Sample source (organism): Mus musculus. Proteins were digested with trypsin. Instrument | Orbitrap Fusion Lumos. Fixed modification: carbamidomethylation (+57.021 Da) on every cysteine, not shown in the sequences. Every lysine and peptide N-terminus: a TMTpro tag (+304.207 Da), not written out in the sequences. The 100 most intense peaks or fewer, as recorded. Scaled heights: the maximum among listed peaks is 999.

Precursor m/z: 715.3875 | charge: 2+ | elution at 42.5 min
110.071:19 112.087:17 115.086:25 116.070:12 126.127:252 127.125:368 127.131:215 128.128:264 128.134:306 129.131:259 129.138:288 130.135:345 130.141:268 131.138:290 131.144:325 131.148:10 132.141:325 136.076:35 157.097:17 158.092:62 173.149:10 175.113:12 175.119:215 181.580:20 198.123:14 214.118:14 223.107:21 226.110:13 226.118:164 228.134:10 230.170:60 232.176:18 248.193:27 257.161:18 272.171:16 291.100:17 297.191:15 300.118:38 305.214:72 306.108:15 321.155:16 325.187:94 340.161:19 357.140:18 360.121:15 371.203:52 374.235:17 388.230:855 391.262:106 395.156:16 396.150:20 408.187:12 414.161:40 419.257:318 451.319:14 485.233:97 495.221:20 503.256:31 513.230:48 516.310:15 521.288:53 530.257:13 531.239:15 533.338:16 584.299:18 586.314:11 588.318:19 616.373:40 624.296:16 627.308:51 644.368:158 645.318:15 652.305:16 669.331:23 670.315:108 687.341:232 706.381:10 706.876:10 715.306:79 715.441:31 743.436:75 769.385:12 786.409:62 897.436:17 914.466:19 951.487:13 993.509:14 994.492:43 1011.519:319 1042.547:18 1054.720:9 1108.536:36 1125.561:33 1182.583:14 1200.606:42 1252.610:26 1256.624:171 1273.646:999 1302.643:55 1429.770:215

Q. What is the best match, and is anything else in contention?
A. NPQVPSDGGVR [99%]

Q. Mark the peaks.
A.
y1: 175.119
y4: 388.230
y5: 503.256
y7: 687.341
y8: 786.409
y9: 914.466
y10: 1011.519
b1: 419.257
b2: 516.310
b3: 644.368
b4: 743.436
b7: 1042.547
y1-NH3: 158.092
y2-NH3: 257.161
y4-NH3: 371.203
y7-H2O: 669.331
y7-NH3: 670.315
y8-NH3: 769.385
y9-NH3: 897.436
y10-H2O: 993.509
y10-NH3: 994.492
a1: 391.262
a3: 616.373
a4: 715.441
p-H2O 2+: 706.381
p-NH3 2+: 706.876
p: 1429.770
int(GV): 157.097
int(PQ-CO): 198.123
int(GGV): 214.118
int(PQ): 226.118
int(QV): 228.134
int(PSD): 300.118
int(PQV): 325.187
int(PSDG): 357.140
int(PSDGG): 414.161
int(PSDGGV): 513.230
int(PQVPSD): 624.296
imm(R-NH3): 112.087
tag ion: 305.214
reporter: 126.127
reporter: 127.125
reporter: 127.131
reporter: 128.128
reporter: 128.134
reporter: 129.131
reporter: 129.138
reporter: 130.135
reporter: 130.141
reporter: 131.138
reporter: 131.144
reporter: 131.148
reporter: 132.141

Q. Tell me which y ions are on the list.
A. y1, y4, y5, y7, y8, y9 and y10.

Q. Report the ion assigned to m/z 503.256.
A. The peak at m/z 503.256 comes from y5, that is, the last 5 residues (DGGVR), charge 1+.